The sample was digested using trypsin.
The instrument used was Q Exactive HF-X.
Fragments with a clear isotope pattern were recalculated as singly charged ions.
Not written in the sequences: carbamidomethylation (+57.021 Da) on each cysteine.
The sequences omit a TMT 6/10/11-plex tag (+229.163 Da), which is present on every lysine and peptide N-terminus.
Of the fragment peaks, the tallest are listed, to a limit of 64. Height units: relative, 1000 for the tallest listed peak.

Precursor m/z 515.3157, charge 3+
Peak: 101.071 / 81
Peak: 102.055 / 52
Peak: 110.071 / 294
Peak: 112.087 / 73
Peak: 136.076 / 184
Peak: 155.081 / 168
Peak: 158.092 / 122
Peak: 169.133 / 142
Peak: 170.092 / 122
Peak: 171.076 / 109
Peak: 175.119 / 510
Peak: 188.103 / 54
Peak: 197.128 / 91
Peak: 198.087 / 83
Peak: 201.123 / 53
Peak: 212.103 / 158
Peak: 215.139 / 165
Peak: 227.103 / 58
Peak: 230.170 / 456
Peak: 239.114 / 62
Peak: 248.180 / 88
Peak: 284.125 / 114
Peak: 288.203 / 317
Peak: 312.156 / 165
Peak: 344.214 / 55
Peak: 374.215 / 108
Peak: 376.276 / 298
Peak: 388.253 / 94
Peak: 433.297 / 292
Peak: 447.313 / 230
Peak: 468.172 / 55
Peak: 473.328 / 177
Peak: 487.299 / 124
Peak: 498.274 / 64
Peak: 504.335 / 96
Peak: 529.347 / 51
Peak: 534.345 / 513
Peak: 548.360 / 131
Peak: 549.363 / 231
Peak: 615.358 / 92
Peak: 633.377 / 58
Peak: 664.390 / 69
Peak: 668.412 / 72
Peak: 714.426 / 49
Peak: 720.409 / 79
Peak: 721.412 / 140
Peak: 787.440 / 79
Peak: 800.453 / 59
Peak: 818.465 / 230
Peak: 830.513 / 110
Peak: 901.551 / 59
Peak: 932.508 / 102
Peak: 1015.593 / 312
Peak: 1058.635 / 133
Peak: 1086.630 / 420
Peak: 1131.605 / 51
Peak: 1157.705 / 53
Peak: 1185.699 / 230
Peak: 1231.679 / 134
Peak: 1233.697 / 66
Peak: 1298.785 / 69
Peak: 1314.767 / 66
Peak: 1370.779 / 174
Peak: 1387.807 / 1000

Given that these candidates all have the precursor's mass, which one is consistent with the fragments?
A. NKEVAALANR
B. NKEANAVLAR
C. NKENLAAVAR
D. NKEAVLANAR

NKEANAVLAR, choice B. In terms of matched b and y ions, the counts are 5 for A, 10 for B, 6 for C and 6 for D.

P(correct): 99%
Fragment annotation: 175.12 [y1 +R], 529.35 [y5], 714.43 [y7 +AN], 344.21 [b1 +N], 830.51 [b3 +KE], 901.55 [b4 +A], 1015.59 [b5 +N], 1086.63 [b6 +A], 1185.70 [b7 +V], 1298.79 [b8 +L], 158.09 [y1-NH3], 1058.64 [a6], 1157.71 [a7], 102.06 [immonium E], 112.09 [immonium R-NH3], 230.17 [intact tag]